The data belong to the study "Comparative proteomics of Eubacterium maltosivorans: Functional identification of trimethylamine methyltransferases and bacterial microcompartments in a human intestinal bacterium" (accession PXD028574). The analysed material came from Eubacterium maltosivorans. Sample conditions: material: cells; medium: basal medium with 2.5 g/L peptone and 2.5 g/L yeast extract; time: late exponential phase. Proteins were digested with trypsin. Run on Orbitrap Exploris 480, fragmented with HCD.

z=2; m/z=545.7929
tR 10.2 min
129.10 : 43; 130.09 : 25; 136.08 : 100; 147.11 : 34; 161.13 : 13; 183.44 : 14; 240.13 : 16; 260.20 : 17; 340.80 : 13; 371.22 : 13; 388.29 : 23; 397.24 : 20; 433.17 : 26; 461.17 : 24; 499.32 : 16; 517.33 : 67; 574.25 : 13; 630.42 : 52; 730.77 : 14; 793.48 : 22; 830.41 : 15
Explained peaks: [(147.11, "y(1)"), (260.20, "y(2)"), (388.29, "y(3)"), (517.33, "y(4)"), (630.42, "y(5)"), (793.48, "y(6)"), (397.24, "y(6)^2"), (461.17, "b(4)"), (574.25, "b(5)"), (129.10, "y(1)-H2O"), (130.09, "y(1)-NH3"), (499.32, "y(4)-H2O"), (433.17, "a(4)"), (136.08, "imm. Y")]
Peptide: [-17.0265]-QGEYIEKIK
Conf.: confident, 99%
Modified residues: cyclisation to pyroglutamate on the N-terminus
Theoretical neutral mass: 1089.5706 Da
Mass error: +0.6 ppm
Intensity explained: 83%
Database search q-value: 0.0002
Organism: Eubacterium maltosivorans
Stretches of unproven order: Q1-E3